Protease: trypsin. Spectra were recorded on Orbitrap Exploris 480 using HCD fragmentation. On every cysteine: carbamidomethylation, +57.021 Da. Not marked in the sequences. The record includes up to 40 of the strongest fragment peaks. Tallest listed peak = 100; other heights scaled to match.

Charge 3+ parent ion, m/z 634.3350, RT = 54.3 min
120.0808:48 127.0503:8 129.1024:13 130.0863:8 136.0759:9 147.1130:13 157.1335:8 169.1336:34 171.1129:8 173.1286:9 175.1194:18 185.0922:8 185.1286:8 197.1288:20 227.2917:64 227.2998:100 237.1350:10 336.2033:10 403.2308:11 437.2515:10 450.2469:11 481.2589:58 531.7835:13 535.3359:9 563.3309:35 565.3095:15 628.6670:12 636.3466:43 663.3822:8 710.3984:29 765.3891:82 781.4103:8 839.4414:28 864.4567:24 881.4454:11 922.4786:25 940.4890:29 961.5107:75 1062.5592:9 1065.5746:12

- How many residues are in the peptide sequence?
  16 residues.

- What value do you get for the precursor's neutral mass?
  It comes to 1899.983 Da, via (m/z − 1.00728) × 3.

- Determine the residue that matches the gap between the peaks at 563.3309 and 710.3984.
  Delta = 147.0675; match: phenylalanine (F) (residue mass 147.0684).

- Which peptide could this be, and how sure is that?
  VHVNLFETPVEAQYVR (99%)

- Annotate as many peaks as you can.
  F immonium at 120.0808, Y immonium at 136.0759, internal-PV-CO at 169.1336, y1 at 175.1194, internal-PV at 197.1288, b2 at 237.1350, b3 at 336.2033, y3 at 437.2515, b4 at 450.2469, y8²⁺ at 481.2589, y9²⁺ at 531.7835, a5 at 535.3359, b5 at 563.3309, y4 at 565.3095, y5 at 636.3466, b6 at 710.3984, y6 at 765.3891, b7 at 839.4414, y7 at 864.4567, b8-H2O at 922.4786, b8 at 940.4890, y8 at 961.5107, y9 at 1062.5592

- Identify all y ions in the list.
  y1, y3, y4, y5, y6, y7, y8 and y9.